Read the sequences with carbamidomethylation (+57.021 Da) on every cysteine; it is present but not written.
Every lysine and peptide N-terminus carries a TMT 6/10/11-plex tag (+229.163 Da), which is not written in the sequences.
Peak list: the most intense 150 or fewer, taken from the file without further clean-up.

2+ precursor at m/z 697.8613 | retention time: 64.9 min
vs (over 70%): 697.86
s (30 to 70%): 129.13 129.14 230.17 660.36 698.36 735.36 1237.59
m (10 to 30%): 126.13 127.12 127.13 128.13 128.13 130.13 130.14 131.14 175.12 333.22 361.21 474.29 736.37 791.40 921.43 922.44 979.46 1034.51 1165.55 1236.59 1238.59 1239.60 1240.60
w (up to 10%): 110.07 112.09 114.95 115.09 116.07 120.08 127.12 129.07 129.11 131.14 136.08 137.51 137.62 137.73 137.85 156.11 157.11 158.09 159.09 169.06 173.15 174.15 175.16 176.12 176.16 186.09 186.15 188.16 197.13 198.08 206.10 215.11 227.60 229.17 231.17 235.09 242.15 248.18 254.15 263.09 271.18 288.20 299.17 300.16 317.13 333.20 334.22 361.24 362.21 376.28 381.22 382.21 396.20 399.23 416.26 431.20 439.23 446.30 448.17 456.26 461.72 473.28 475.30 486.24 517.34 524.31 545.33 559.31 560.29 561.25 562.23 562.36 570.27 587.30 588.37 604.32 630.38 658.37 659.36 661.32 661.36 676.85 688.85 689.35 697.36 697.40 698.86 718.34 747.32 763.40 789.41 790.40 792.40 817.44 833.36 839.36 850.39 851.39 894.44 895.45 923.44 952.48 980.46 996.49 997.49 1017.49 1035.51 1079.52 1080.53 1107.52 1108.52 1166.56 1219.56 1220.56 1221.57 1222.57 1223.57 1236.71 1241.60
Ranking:
1) MLADMMGQLR (0.99)
Chemical formula: C55[13C]4H104N15[15N]O16S3
Calculated monoisotopic mass: 1393.7083 Da
Precursor error: -0.2 ppm
Explained intensity: 76%
Cleavages seen: 9 of 9
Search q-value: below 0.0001
Organism: Mus musculus
Precursor neutral mass: 1393.708 Da
Peak labels:
ion	m/z
precursor^2+	697.86
b4	660.36
precursor^2+ isotope	698.36
y6	735.36
cleaved tag	230.17
tag reporter	129.14
tag reporter	129.13
tag reporter	130.13
b5	791.40
y1	175.12
tag reporter	128.13
tag reporter	130.14
b1	361.21
tag reporter	127.13
tag reporter	131.14
tag reporter	128.13
y9	1034.51
tag reporter	127.12
tag reporter	126.13
a1	333.22
b6	922.44
y8	921.43
b7	979.46
b2	474.29
y6 isotope	736.37
b8	1107.52
b4 isotope	661.36
y2-17	271.18
y1-17	158.09
y7	850.39
b3	545.33
tag reporter	131.14
b5 isotope	792.40
y9 isotope	1035.51
a8	1079.52
a2	446.30
internal GQ	186.09
R-17 immonium	112.09
b8 isotope	1108.52
y5	604.32
internal MGQ	317.13
b6 isotope	923.44
b7 isotope	980.46
y4	473.28
internal LAD	300.16
y4-17	456.26
precursor-18^2+	688.85
a8 isotope	1080.53
a5	763.40
a3	517.34
y7-17	833.36
y2	288.20
internal MMGQ	448.17
cleaved tag isotope	231.17
b2 isotope	475.30
y6-17	718.34
b1 isotope	362.21
internal LADM	431.20
precursor^2+ 2nd isotope	698.86
y3-17	399.23
a6	894.44
y5-17	587.30
y7 isotope	851.39
y1 isotope	176.12
internal MM	263.09
tag reporter	127.12
precursor-18^2+ isotope	689.35
internal GQL	299.17
y1-18	157.11
internal QL	242.15
y3	416.26
internal MM-28	235.09
a1 isotope	334.22
a6 isotope	895.45
y9-17	1017.49
R immonium	129.11

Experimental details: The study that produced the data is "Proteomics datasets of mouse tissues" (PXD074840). The material is from Mus musculus. Digest: trypsin. The instrument was Orbitrap Exploris 240, and the fragmentation method was HCD.